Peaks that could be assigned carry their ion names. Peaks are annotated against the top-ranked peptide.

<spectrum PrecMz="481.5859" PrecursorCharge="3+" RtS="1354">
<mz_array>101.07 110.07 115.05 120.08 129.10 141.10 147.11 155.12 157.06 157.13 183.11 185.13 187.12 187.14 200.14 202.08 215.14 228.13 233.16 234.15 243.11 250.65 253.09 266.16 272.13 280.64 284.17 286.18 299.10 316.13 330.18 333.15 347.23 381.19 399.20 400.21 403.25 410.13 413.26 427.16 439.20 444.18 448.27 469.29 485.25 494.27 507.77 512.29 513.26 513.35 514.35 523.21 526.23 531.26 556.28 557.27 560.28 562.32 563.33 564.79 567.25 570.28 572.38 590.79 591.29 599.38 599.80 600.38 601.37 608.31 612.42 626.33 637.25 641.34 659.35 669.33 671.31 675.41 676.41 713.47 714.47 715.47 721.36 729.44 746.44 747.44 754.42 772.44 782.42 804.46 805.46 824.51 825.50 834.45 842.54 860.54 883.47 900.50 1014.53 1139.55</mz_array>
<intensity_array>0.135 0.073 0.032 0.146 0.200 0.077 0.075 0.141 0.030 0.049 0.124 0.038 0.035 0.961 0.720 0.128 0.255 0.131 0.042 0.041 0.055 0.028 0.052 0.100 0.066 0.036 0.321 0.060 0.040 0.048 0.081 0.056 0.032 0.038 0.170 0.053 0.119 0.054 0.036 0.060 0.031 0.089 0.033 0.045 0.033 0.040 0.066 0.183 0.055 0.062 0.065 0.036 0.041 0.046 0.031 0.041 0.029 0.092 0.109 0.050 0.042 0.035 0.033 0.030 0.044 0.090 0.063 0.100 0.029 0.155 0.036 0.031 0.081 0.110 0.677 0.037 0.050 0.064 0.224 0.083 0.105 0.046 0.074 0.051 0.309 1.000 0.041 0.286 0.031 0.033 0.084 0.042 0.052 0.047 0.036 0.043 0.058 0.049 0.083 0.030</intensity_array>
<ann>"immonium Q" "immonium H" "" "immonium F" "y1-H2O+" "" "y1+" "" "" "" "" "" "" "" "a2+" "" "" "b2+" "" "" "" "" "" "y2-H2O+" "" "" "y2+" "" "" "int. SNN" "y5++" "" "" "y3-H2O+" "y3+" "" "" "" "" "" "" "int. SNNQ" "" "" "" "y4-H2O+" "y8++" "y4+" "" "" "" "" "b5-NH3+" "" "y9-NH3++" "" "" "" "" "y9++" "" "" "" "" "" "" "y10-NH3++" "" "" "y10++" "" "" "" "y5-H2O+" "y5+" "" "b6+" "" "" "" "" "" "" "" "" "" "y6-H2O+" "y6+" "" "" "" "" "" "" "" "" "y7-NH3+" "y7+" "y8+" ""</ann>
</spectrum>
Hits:
1) NISNNQIFLDHK (0.99)
Mass error: +3.1 ppm
Backbone bonds with an ion: 10 of 11
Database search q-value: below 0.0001
Taxon: Cellulophaga lytica
Order not fixed by the main ion series: N1-I2
Likely interfering peptide: TLAINTLSK/2 at m/z 480.80, with b2+ 215.14, y2+ 234.15, y3+ 347.23, y4+ 448.27, y5+ 562.32, y6+ 675.41, y7+ 746.44

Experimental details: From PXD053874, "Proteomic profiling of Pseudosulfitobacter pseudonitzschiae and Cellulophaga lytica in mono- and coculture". The study covers Cellulophaga lytica and Pseudosulfitobacter pseudonitzschiae. The sample: material: cells from agar colonies; medium: RMAR agar (1.2% agar). Digestion was done with trypsin. Peptides were fragmented with HCD and the spectra were recorded on Orbitrap Exploris 480.